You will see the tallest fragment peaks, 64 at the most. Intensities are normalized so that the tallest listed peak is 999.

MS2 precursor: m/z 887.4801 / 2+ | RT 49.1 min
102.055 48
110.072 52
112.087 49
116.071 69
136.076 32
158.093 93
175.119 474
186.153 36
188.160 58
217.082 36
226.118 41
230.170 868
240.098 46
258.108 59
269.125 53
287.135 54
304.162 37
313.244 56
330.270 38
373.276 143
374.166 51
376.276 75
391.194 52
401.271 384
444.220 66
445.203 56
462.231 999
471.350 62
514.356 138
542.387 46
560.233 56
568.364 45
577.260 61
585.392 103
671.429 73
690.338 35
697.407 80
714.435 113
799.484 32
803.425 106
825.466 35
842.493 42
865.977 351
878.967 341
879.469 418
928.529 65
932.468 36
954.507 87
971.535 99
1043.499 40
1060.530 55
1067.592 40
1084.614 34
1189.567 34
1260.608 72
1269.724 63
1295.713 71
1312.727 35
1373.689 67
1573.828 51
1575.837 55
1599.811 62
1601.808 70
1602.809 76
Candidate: (tmt)-KLAEQELLDSNER
Match confidence: 0.70
Observed mass: 1772.946 Da
Peaks accounted for:
m/z 102.055: immonium E
m/z 112.087: immonium R-NH3
m/z 158.093: y(1)-NH3
m/z 175.119: y(1)
m/z 230.170: whole tag
m/z 287.135: y(2)-NH3
m/z 304.162: y(2)
m/z 330.270: a(1)
m/z 471.350: b(2)
m/z 542.387: b(3)
m/z 671.429: b(4)
m/z 799.484: b(5)
m/z 878.967: parent-NH3++
m/z 879.469: parent-NH3++ iso1
m/z 928.529: b(6)
m/z 1269.724: b(9)

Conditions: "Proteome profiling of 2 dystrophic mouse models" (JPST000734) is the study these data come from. This one is from Mus musculus. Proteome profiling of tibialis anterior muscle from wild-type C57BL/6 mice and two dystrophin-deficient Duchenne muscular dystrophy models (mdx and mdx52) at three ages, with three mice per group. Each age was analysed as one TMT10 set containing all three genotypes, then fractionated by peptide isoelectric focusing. The sample: strain: C57BL/6 background; material: tibialis anterior muscle; health: mixed: healthy and Duchenne muscular dystrophy models; time: 16 weeks of age; multiplexed genotypes: wild type, mdx, mdx52 (3 mice each); fraction: IEF fraction 17. Digestion protease: trypsin. The instrument in this experiment was Q Exactive; ions were fragmented by HCD.